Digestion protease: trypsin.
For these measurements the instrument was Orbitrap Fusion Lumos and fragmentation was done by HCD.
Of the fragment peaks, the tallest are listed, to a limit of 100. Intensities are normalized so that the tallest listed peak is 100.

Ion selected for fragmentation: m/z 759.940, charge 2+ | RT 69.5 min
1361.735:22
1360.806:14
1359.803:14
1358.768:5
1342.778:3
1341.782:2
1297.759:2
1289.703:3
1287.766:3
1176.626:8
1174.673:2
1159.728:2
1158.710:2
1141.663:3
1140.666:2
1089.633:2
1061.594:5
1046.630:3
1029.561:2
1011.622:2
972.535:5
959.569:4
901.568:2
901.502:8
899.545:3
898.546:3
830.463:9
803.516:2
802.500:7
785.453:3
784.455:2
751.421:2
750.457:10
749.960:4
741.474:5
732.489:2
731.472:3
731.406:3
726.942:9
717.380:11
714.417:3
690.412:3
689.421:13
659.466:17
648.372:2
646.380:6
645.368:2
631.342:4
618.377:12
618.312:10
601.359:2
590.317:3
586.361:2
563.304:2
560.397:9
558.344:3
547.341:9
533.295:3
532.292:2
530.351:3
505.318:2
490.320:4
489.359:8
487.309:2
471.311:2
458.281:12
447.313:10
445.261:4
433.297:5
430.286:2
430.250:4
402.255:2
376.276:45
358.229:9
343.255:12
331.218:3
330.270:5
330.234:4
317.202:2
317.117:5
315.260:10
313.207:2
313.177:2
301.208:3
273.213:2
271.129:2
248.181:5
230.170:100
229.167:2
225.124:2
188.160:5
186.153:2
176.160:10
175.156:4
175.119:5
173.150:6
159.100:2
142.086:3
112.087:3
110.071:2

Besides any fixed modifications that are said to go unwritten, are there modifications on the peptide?
Yes; a TMT 6/10/11-plex tag on the N-terminus, carbamidomethylation on C3 and a TMT 6/10/11-plex tag on K11.

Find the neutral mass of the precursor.
A neutral mass of 1517.865 Da follows from (m/z − 1.00728) × 2.

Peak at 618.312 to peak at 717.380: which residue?
They sit 99.068 apart, and that matches valine (V) (residue mass 99.068).

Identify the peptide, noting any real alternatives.
(tmt)-IDC(cam)VIAAGGGK(tmt)
Probability: 0.99
Close rivals: none

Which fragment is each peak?
376.28 is y1, 433.30 is y2, 490.32 is y3, 547.34 is y4, 618.38 is y5, 689.42 is y6, 802.50 is y7, 901.57 is y8, 1061.59 is y9, 1176.63 is y10, 343.26 is b1, 458.28 is b2, 618.31 is b3, 717.38 is b4, 830.46 is b5, 901.50 is b6, 972.54 is b7, 1029.56 is b8, 315.26 is a1, 430.29 is a2, 590.32 is a3, 751.42 is p-NH3++, 230.17 is tag ion, 690.41 is y6 13C, 803.52 is y7 13C

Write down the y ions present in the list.
y1, y2, y3, y4, y5, y6, y7, y8, y9 and y10.

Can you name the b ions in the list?
b1, b2, b3, b4, b5, b6, b7 and b8.

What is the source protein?
Glycerol dehydrogenase (Synpcc7942_1653, Q31MN6), residues 107 to 117; it is shared, with other genes numbering 1.

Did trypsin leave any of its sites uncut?
Zero missed sites.